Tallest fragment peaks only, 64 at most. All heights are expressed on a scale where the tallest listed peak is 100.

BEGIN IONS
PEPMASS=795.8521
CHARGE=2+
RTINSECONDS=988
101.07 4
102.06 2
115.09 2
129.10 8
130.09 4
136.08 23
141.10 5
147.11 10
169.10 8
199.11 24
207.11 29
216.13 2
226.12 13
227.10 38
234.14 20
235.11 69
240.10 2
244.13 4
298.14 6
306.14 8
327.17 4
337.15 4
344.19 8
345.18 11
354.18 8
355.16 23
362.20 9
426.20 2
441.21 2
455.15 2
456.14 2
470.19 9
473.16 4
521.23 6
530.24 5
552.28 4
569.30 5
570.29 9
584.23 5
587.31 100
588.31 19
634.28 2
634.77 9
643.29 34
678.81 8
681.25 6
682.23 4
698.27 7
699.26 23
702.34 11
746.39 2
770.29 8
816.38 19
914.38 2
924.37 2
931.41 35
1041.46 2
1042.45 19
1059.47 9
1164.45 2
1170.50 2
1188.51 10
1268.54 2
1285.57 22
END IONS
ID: YAAPEQN(+0.98)NDPQQSK
Chance of being right: 95%
Calculated monoisotopic mass: 1589.6958 Da
Mass error: -3.9 ppm
Share of listed intensity explained: 91%
Backbone bonds with an ion: 11 of 13
From protein: WD repeat-containing protein 36 (WDR36, Q8NI36)
Residues: 745-758
Measured neutral mass: 1589.690 Da
Peak labels: {"y5": 587.31, "b2": 235.11, "internal-PE": 227.10, "y8": 931.41, "y11++": 643.29, "a2": 207.11, "internal-PE-CO": 199.11, "imm(Y)": 136.08, "internal-PEQN(+0.98)ND": 699.26, "internal-PEQ": 355.16, "y11": 1285.57, "y2": 234.14, "y9-NH3": 1042.45, "y7": 816.38, "internal-PQ": 226.12, "y6": 702.34, "y3-NH3": 345.18, "y1": 147.11, "y10": 1188.51, "y9": 1059.47, "y3": 362.20, "y11-NH3++": 634.77, "internal-PEQN(+0.98)": 470.19, "y5-NH3": 570.29, "b3": 306.14, "internal-PQQ": 354.18, "y1-H2O": 129.10, "internal-AP": 169.10, "y12++": 678.81, "y3-H2O": 344.19, "internal-APE": 298.14, "y9-H2O++": 521.23, "internal-PEQN(+0.98)N": 584.23, "internal-AP-CO": 141.10, "y5-H2O": 569.30, "y9++": 530.24, "internal-QN(+0.98)ND": 473.16, "y1-NH3": 130.09, "imm(Q)": 101.07, "internal-PEQ-H2O": 337.15, "y10-H2O": 1170.50, "y11-NH3": 1268.54, "internal-PQQS": 441.21, "y11-H2O++": 634.28, "y9-H2O": 1041.46, "imm(E)": 102.06, "y2-H2O": 216.13, "y8-NH3": 914.38, "internal-APEQ": 426.20}

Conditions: Sample species: Homo sapiens. Conditions of this sample: material: T lymphocyte nuclei; extract: TiO2 phosphopeptide enrichment; silac mix: resting vs IL-2 stimulated 5 min. Proteins were cut into peptides with trypsin. How were the ions fragmented? By HCD.